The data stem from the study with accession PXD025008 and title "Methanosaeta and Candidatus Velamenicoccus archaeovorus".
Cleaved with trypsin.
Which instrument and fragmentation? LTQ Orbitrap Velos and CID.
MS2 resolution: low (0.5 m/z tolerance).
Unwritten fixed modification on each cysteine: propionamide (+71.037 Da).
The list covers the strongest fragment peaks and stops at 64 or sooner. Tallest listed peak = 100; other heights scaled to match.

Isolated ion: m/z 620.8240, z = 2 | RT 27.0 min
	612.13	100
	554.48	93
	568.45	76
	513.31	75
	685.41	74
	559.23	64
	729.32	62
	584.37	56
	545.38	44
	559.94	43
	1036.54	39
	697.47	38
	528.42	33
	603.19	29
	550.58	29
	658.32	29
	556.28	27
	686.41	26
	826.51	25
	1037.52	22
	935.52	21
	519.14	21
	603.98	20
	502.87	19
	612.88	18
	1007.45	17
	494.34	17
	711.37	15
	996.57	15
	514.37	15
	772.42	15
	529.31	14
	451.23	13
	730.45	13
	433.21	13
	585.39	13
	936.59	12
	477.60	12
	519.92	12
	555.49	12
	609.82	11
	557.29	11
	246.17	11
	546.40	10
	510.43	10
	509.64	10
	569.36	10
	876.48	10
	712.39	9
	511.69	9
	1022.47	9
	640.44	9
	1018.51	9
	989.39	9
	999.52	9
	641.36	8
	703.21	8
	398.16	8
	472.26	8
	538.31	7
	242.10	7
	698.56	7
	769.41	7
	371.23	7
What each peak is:
m/z 556.28: y5
m/z 769.41: y8 +GGV
m/z 999.52: y10 +ET
m/z 242.10: b2 +LK
m/z 371.23: b3 +E
m/z 472.26: b4 +T
m/z 685.41: b7 +GGV
m/z 772.42: b8 +S
m/z 935.52: b9 +Y
m/z 1036.54: b10 +T
m/z 451.23: y4-H2O
m/z 538.31: y5-H2O
m/z 1018.51: b10-H2O
m/z 568.45: b11²⁺ or b6-H2O
m/z 612.13: precursor-H2O²⁺
m/z 557.29: y5 13C
m/z 686.41: b7 13C
m/z 936.59: b9 13C
m/z 1037.52: b10 13C
Putative IDs: {"LKETGGVSYTVS": "99%"}
Formula: C54H89N13O20
Precursor error: -1.0 ppm
Intensity explained: 33%
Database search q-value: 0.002
Precursor neutral mass: 1239.633 Da
Specificity: one end was not made by the enzyme